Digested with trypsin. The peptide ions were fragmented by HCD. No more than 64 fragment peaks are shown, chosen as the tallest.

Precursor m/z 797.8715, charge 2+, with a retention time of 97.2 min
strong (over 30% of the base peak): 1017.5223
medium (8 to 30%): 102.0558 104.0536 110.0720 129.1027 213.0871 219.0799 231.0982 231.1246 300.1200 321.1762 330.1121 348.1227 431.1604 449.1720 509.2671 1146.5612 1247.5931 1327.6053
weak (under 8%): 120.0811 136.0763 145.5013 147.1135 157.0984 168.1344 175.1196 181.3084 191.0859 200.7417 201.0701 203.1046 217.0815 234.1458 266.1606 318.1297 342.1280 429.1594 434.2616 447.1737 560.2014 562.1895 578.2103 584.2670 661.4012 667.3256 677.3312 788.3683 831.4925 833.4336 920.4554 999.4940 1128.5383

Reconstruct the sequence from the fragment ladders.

The precursor at m/z 797.8715, charge 2+, has a neutral mass of 1593.728 Da.

y ladder from the C-terminus, baseline water + proton = 19.018:
y1 147.1135: +128.0957 = K
y2 234.1458: +87.0323 = S
y3 321.1762: +87.0304 = S
y4 434.2616: +113.0854 = L/I
y? 833.4336: +399.1720 = a gap, not read here
y? 920.4554: +87.0218 = S
y? 1017.5223: +97.0669 = P
y? 1146.5612: +129.0389 = E
y? 1247.5931: +101.0319 = T
Last y -> MH+ (whole peptide): 347.14 = a gap, not read here

We read the b series from the N-terminus, starting from a proton (1.007):
b2 219.0799: +218.0726 = perhaps A + M(+15.99), or M + S (order unknown)
b3 348.1227: +129.0428 = E
b4 449.1720: +101.0493 = T
b5 578.2103: +129.0383 = E

Reading, N- to C-terminus: [218.0726]ETEPS[399.1720]LSSK (unresolved stretches are given as masses). I and L are not distinguished.

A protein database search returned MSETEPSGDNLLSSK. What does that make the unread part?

218.0726 = MS (calculated 218.073)
399.1720 = GDNL (calculated 399.175)
Peptide mass: 1593.719 Da (calculated).

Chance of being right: 99%
Peak annotations: imm. E at 102.0558, imm. M at 104.0536, y1-H2O at 129.1027, y1 at 147.1135, a2 at 191.0859, b2-H2O at 201.0701, int(ET-CO) at 203.1046, int(ET-H2O) at 213.0871, int(SE) at 217.0815, b2 at 219.0799, int(ET) at 231.0982, y2 at 234.1458, int(SET-H2O) at 300.1200, int(SET) at 318.1297, y3 at 321.1762, b3-H2O at 330.1121, b3 at 348.1227, b4-H2O at 431.1604, y4 at 434.2616, int(SETE) at 447.1737, b4 at 449.1720, y10^2+ at 509.2671, b5-H2O at 560.2014, b5 at 578.2103, int(PSGDNL) at 584.2670, y8 at 833.4336, y9 at 920.4554, y10-H2O at 999.4940, y10 at 1017.5223, y11-H2O at 1128.5383, y11 at 1146.5612, y12 at 1247.5931